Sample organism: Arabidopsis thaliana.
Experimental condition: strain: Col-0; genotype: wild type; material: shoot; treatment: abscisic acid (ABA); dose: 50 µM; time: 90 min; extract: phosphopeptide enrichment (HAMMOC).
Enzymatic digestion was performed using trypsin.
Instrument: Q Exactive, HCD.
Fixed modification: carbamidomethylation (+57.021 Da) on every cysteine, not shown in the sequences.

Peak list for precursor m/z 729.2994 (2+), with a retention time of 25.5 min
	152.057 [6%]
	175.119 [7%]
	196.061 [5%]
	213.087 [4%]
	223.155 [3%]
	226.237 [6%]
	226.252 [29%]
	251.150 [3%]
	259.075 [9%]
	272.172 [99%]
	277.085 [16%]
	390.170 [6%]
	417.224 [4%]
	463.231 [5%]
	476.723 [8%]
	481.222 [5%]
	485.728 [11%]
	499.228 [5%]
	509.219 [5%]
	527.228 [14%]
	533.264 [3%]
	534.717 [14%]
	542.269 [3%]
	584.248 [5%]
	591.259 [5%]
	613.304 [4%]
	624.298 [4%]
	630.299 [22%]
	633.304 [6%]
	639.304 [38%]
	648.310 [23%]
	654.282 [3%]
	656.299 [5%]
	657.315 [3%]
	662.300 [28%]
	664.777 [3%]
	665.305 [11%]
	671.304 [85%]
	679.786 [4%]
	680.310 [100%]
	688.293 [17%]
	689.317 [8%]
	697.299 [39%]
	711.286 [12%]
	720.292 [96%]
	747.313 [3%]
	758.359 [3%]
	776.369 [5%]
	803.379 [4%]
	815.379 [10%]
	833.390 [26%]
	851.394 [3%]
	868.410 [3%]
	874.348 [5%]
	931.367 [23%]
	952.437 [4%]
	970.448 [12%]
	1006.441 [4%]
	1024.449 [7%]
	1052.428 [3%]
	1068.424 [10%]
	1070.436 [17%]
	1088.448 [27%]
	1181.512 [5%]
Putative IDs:
* EM[+15.9949]LHGYNASS[+79.9663]PR, 95%
* EM[+15.9949]LHGYNAS[+79.9663]SPR, 5%
PTMs: oxidation on M2 and phosphorylation on S10 | Intensity explained: 60% | Backbone bonds with an ion: 8 of 11 | Order not shown by the fragments: N7-S10
Matched peaks, taking the likeliest candidate: parent-H3PO4(2+) = 680.310, y2 = 272.172, parent-H2O(2+) = 720.292, parent-CH4SO(2+) = 697.299, b10-H3PO4 = 1088.448, y8-H3PO4 = 833.390, y8 = 931.367, b2 = 277.085, b4 = 527.228, y9(2+) = 534.717, y9-H3PO4 = 970.448, y6 = 711.286, y9-H3PO4(2+) = 485.728, y9 = 1068.424, b2-H2O = 259.075, y1 = 175.119, b3 = 390.170, b4-H2O = 509.219, y10(2+) = 591.259, b5 = 584.248, y7 = 874.348, b4-CH4SO = 463.231, y7-H3PO4 = 776.369, y10 = 1181.512, y6-H3PO4 = 613.304, b2-CH4SO = 213.087, y10-H3PO4(2+) = 542.269, b6 = 747.313, int LH-CO = 223.155, y11(2+) = 664.777, int LH = 251.150